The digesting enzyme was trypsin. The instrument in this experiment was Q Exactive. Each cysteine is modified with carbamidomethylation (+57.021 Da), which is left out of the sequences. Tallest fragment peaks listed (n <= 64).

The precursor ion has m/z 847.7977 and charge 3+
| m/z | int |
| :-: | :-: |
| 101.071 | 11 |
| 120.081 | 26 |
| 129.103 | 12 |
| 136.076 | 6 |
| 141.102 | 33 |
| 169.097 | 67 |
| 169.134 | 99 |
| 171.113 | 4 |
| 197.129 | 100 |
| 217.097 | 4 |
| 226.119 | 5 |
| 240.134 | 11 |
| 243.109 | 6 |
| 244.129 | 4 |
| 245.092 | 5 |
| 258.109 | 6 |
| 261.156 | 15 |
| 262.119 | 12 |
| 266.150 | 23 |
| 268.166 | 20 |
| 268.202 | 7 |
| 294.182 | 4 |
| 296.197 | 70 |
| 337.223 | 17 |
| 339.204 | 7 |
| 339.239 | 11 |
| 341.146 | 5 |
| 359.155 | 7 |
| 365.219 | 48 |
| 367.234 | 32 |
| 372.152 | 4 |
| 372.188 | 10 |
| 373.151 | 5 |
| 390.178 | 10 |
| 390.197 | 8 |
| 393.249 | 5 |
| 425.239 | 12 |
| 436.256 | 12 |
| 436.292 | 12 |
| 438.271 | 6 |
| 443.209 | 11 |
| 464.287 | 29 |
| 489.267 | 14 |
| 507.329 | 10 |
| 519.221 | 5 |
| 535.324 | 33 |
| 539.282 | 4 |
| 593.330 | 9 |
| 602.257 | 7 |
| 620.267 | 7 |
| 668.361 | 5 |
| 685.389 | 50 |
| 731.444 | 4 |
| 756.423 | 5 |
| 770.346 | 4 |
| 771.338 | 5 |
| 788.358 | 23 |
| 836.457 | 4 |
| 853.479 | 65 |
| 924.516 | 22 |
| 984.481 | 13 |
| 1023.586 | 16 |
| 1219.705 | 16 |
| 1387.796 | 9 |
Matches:
1. FNQETPAPVVAPAPVVAPAPVVENK, very high, 99%
Modified residues: none | Elemental formula: C117H185N29O34 | Theoretical neutral mass: 2540.3639 Da | Cleavages seen: 16 of 24 | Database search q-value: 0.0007 | Residues the ladder does not order: F1-N2, P6-A7, P8-V9, V10-A11, P12-A13, P14-V15, P20-V21, N24-K25
Ion assignments: 296.197 internal-PVV; 853.479 y8; 685.389 y6; 365.219 internal-PAPV; 535.324 internal-PAPVVA; 367.234 internal-APVV; 464.287 internal-PAPVV; 120.081 imm F; 266.150 internal-PAP; 788.358 b7; 924.516 y9; 268.166 internal-APV; 1219.705 y12; 1023.586 y10; 261.156 y2; 489.267 y4; 984.481 b9; 425.239 internal-PVVE; 129.103 y1-H2O; 262.119 b2; 101.071 imm Q; 240.134 internal-APA; 372.188 y3-H2O; 390.178 b3; 593.330 internal-PAPVVE; 1387.796 y14; 390.197 y3; 620.267 b5; 359.155 internal-QET; 339.204 internal-VAPA; 602.257 b5-H2O; 771.338 b7-NH3; 668.361 y6-NH3; 519.221 b4; 373.151 b3-NH3; 245.092 b2-NH3; 756.423 y7; 341.146 internal-QET-H2O; 372.152 internal-NQE; 770.346 b7-H2O; 539.282 internal-PVVEN; 244.129 y2-NH3; 836.457 y8-NH3